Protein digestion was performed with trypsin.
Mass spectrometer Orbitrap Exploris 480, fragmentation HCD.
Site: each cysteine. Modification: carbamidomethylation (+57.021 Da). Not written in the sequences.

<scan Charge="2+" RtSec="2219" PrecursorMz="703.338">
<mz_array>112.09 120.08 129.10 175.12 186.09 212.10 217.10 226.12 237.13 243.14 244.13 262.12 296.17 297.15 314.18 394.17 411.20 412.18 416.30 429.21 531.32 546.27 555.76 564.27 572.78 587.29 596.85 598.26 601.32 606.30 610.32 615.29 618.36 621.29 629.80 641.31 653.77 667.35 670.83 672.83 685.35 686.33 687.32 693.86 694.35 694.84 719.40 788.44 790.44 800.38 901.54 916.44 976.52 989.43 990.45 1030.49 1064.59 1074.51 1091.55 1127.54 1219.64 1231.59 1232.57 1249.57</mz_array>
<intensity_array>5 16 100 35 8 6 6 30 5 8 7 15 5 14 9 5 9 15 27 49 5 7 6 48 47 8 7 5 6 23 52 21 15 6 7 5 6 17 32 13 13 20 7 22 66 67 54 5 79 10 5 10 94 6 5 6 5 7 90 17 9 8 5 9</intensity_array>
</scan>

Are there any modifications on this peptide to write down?
None.

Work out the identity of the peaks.
ion	m/z
y1 +R	175.12
b2 +AN	186.09
b3 +K	314.18
b4 +D	429.21
b5 +W	615.29
b6 +A	686.33
b9 +TSD	989.43
b3-H2O	296.17
b3-NH3	297.15
b4-H2O	411.20
b4-NH3	412.18
b5-NH3	598.26
a5	587.29
immonium R-NH3	112.09

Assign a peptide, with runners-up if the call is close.
ANKDWATSDEIR
ID confidence: 95%

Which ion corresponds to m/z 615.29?
m/z 615.29: b5, the first 5 residues (ANKDW), charge 1+.

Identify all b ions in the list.
b2, b3, b4, b5, b6 and b9.

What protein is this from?
Cysteine--tRNA ligase (cysS, Q8A2F4, Bacteroides thetaiotaomicron), residues 459 to 470 (not unique: other genes encoding it, 1).

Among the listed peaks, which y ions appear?
y1.